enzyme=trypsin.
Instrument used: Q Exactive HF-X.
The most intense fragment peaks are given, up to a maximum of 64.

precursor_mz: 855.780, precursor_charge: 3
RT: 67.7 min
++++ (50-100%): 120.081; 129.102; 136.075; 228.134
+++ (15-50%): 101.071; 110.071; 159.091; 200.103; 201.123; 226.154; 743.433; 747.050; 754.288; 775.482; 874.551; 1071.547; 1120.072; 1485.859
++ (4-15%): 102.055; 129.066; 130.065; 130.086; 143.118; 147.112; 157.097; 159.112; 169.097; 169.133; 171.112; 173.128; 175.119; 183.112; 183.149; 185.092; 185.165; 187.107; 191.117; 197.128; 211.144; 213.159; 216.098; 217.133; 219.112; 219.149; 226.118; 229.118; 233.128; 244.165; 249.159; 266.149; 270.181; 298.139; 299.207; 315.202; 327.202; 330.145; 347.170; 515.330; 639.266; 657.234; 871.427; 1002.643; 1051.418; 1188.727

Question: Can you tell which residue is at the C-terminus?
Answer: Arginine, R.

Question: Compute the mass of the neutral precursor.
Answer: The expression (m/z − 1.00728) × 3 evaluates to 2564.318 Da.

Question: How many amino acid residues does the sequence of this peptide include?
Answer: A total of 23 residues.

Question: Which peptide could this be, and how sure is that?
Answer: AGVVPPAEEDDPAEWKVFLNLLR
Estimated confidence: 0.99

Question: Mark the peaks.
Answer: a2 (101.07) | Imm-E (102.06) | Imm-F (120.08) | b2 (129.07) | Imm-W (159.09) | y1 (175.12) | b3 (228.13) | int. PPA (266.15) | int. PAE (298.14) | a4 (299.21) | b4 (327.20) | y4 (515.33) | int. PPAEED (639.27) | int. PAEEDD (657.23) | y12++ (743.43) | y6 (775.48) | y7 (874.55) | y8 (1002.64) | y18++ (1071.55) | y19++ (1120.07) | y9 (1188.73) | y12 (1485.86)

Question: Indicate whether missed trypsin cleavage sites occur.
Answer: 1 (after K16).

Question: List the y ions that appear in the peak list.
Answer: y1, y4, y6, y7, y8, y9, y12, y18 and y19.

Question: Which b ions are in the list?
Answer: b2, b3 and b4.